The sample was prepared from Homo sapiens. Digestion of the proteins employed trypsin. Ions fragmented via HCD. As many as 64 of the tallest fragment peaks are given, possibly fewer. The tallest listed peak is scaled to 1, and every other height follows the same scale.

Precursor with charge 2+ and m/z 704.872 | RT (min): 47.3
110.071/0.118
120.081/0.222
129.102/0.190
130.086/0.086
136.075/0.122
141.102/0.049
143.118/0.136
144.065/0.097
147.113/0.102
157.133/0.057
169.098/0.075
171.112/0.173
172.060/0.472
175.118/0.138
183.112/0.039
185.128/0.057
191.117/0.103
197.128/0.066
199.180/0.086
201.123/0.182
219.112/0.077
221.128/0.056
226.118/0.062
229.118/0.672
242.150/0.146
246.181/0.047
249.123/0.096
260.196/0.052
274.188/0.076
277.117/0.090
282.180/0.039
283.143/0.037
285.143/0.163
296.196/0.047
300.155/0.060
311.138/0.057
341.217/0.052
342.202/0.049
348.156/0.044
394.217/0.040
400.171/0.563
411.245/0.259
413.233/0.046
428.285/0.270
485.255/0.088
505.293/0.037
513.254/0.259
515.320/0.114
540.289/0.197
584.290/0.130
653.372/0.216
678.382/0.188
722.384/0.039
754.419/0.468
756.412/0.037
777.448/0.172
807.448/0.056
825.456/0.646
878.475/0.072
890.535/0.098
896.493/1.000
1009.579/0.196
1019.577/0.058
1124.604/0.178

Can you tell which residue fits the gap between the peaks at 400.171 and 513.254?
They sit 113.083 apart, and that matches leucine or isoleucine (L/I) (residue mass 113.084).

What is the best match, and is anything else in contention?
#1 (+42.01)-EIDIAATLEHVR, very strong, 99%

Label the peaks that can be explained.
110.071,H immonium
144.065,a1
157.133,internal IA-CO
172.060,b1
175.118,y1
185.128,internal IA
201.123,internal ID-CO
229.118,internal ID
274.188,y2
285.143,b2
300.155,internal DIA
342.202,internal IDI
394.217,y3-NH3
400.171,b3
411.245,y3
413.233,y7++
505.293,y9++
513.254,b4
540.289,y4
584.290,b5
653.372,y5
754.419,y6
807.448,y7-H2O
825.456,y7
878.475,y8-H2O
896.493,y8
1009.579,y9
1124.604,y10

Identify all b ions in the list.
b1, b2, b3, b4 and b5.